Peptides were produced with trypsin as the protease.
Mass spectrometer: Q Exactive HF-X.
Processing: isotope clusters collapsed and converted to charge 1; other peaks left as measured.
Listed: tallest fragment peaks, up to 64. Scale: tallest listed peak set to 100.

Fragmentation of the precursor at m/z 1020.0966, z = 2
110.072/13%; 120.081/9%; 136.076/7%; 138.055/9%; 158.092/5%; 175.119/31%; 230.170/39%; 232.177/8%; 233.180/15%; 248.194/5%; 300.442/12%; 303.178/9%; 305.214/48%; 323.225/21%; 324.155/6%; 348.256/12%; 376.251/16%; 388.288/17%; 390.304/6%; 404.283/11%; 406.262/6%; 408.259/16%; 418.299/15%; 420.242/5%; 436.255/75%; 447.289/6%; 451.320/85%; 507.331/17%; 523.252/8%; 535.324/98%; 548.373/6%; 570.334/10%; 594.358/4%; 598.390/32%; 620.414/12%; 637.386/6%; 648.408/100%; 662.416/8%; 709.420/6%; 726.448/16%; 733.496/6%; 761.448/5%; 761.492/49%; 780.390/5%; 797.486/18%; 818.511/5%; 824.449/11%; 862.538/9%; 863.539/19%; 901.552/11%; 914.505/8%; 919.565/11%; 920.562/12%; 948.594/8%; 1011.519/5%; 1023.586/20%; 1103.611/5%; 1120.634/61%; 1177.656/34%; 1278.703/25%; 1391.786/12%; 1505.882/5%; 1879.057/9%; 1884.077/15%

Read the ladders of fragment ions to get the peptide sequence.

In neutral form, the 2+ precursor at m/z 1020.0966 has a mass of 2038.179 Da.

y series read C-terminus first; origin at water plus a proton (19.018):
y1 451.320: +432.302 = K(+304.21)
y2 598.390: +147.070 = F
y3 726.448: +128.058 = Q
y4 797.486: +71.038 = A
y6 1023.586: +226.100 = possibly E + P (order not shown)
y7 1120.634: +97.048 = P
y8 1177.656: +57.022 = G
y9 1278.703: +101.047 = T
y10 1391.786: +113.083 = L/I
From: last y ion; to: whole peptide (MH+); difference: 647.40 = a gap, not read here

Series: b; read from: N-terminus; start: a proton (1.007):
b1 436.255: +435.248 = M with the terminal +304.21
b2 535.324: +99.069 = V
b3 648.408: +113.084 = L/I
b4 761.492: +113.084 = L/I
b5 862.538: +101.046 = T
b6 919.565: +57.027 = G

The steps fix (+304.21)-MVLLTGP<226.100>AQFK(+304.21), where a mass stands for residues that they leave open. L = Leu or Ile.

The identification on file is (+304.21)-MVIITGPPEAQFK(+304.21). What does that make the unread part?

226.100 = PE (calculated 226.095)
Its calculated mass is 2038.178 Da, and the precursor gives 2038.179.

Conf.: 0.99
Marked peaks: 120.081: immonium F, 305.214: intact tag, 324.155: int PPE, 408.259: a1, 436.255: b1, 451.320: y1, 507.331: a2, 523.252: int PPEAQ, 535.324: b2, 598.390: y2, 620.414: a3, 648.408: b3, 709.420: y3-NH3, 726.448: y3, 733.496: a4, 761.492: b4, 797.486: y4, 862.538: b5, 901.552: b6-H2O, 919.565: b6, 920.562: b6 M+1, 1023.586: y6, 1103.611: y7-NH3, 1120.634: y7, 1177.656: y8, 1278.703: y9, 1391.786: y10